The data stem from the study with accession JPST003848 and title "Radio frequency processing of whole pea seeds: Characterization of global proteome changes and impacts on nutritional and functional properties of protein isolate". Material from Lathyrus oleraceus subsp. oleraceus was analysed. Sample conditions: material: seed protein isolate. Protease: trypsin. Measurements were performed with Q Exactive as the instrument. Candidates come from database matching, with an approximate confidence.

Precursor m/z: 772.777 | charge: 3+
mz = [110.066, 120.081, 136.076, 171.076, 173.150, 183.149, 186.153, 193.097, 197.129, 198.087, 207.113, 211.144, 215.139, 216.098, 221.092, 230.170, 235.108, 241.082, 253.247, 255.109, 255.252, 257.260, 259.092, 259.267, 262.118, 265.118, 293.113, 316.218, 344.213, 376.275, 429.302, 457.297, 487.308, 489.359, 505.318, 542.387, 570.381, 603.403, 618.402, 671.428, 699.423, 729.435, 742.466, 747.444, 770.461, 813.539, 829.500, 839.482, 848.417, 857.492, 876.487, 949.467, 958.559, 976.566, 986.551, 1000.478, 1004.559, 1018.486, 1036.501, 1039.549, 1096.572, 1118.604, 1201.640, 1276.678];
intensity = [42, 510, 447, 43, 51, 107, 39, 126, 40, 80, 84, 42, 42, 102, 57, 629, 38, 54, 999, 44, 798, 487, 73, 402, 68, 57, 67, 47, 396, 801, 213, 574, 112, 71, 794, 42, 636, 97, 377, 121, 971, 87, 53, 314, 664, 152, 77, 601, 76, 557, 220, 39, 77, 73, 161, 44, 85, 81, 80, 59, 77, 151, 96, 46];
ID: [+229.1629]-VSESSETSPISGLPINLK[+229.1629] (moderate); or [+229.1629]-NEELNPAK[+229.1629]DVEELK[+229.1629] isolated at M+1 (very weak)
The fragments do not clearly separate these candidates.
Annotated peaks (best match): y1 at 376.275, whole tag at 230.170, y5 at 813.539, y3 at 603.403, b8-18 at 1018.486, b8 at 1036.501, b6 at 848.417, y2 at 489.359, b7 at 949.467